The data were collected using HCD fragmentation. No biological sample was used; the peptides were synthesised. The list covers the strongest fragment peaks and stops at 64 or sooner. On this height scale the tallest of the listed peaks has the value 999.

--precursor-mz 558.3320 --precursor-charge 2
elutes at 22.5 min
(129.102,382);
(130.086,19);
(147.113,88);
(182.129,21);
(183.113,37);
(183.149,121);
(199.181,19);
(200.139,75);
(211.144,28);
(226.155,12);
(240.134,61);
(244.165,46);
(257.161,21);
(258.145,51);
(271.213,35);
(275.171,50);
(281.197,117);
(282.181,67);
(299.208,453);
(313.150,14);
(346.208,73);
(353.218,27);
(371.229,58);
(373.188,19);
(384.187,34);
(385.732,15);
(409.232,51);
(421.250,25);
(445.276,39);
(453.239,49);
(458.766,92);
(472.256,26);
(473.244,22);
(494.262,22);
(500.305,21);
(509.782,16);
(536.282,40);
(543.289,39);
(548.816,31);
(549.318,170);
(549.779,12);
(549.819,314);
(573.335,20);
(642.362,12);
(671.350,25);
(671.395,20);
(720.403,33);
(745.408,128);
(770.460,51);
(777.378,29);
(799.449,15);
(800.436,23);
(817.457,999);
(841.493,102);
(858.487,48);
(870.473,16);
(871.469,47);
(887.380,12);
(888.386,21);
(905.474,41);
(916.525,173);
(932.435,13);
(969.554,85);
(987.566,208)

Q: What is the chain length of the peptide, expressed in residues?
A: Its length is 10 residues.

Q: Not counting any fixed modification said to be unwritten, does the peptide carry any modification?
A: No reportable modification.

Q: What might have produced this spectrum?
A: KAVPFQVAQK
Estimated confidence: 0.99
Runners-up: n/a

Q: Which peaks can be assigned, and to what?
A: y1-H2O = 129.102; y1-NH3 = 130.086; y1 = 147.113; b2-H2O = 182.129; b2-NH3 = 183.113; b2 = 200.139; y2-H2O = 257.161; y2-NH3 = 258.145; a3 = 271.213; y2 = 275.171; b3-H2O = 281.197; b3-NH3 = 282.181; b3 = 299.208; y3 = 346.208; internal PFQ = 373.188; b7++ = 385.732; y7++ = 409.232; b8++ = 421.250; y4 = 445.276; y8++ = 458.766; internal VPFQ = 472.256; internal PFQVA = 543.289; parent-NH3++ = 549.819; y5 = 573.335; internal PFQVAQ = 671.350; y6 = 720.403; b7 = 770.460; y7-NH3 = 800.436; y7 = 817.457; b8 = 841.493; y8 = 916.525; b9 = 969.554; y9 = 987.566

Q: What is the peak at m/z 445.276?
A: mz=445.276; ion=y4; description=the last 4 residues (VAQK), charge 1+